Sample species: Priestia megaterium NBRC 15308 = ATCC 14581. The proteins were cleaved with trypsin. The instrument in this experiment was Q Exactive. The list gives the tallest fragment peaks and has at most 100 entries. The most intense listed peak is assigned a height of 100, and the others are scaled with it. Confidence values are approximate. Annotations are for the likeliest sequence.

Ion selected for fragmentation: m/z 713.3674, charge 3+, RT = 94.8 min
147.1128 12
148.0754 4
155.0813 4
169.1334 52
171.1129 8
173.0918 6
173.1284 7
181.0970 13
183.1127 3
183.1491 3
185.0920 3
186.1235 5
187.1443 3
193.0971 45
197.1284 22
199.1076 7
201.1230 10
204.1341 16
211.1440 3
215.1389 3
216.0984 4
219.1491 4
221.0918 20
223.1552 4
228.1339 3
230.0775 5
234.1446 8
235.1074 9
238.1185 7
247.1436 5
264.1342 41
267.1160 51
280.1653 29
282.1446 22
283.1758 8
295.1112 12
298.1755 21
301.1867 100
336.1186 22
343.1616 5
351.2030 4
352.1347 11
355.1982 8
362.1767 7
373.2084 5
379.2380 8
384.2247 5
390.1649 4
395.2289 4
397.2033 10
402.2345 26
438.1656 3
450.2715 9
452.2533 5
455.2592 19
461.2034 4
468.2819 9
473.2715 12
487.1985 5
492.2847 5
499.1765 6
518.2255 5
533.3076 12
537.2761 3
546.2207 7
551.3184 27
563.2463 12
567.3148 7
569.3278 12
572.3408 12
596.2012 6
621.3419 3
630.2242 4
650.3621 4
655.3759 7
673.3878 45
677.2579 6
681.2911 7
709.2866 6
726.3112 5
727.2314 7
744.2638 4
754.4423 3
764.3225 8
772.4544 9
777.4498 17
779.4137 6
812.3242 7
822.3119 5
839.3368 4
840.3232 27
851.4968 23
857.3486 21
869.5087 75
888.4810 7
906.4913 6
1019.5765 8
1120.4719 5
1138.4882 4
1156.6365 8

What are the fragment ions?
147.1128 -> y1 +K; 204.1341 -> y2 +G; 301.1867 -> y3 +P; 402.2345 -> y4 +T; 473.2715 -> y5 +A; 572.3408 -> y6 +V; 673.3878 -> y7 +T; 772.4544 -> y8 +V; 869.5087 -> y9 +P; 295.1112 -> b2 +MY; 352.1347 -> b3 +G; 630.2242 -> b5 +YD; 744.2638 -> b6 +N; 857.3486 -> b7 +L; 186.1235 -> y2-18; 283.1758 -> y3-18; 384.2247 -> y4-18; 455.2592 -> y5-18; 228.1339 -> y5-18^2; 655.3759 -> y7-18; 754.4423 -> y8-18; 851.4968 -> y9-18; 839.3368 -> b7-18; 840.3232 -> b7-17; 1138.4882 -> b10-18; 267.1160 -> a2; 155.0813 -> int PG; 169.1334 -> int PV-28; 171.1129 -> int VA; 173.0918 -> int AT; 173.1284 -> int VT-28; 181.0970 -> int PT-18; 183.1127 -> int VT-18; 183.1491 -> int LP-28; 187.1443 -> int TL-28; 193.0971 -> int YG-28; 197.1284 -> int PV; 199.1076 -> int PT; 201.1230 -> int VT; 211.1440 -> int LP; 215.1389 -> int TL; 221.0918 -> int YG; 230.0775 -> int DN; 280.1653 -> int PVT-18; 298.1755 -> int PVT; 336.1186 -> int GYD; 343.1616 -> int DNL; 373.2084 -> int TVAT; 468.2819 -> int PVTVA; 569.3278 -> int PVTVAT

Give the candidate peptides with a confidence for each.
MYGYDNLPTTLPVTVATPGK, firm

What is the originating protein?
Phenylalanine--tRNA ligase beta subunit (pheT, A0A0B6B011), residues 476 to 495.

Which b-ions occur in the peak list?
b2, b3, b5, b6 and b7.

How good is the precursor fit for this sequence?
m/z (calc) = 713.3661; error = +1.8 ppm.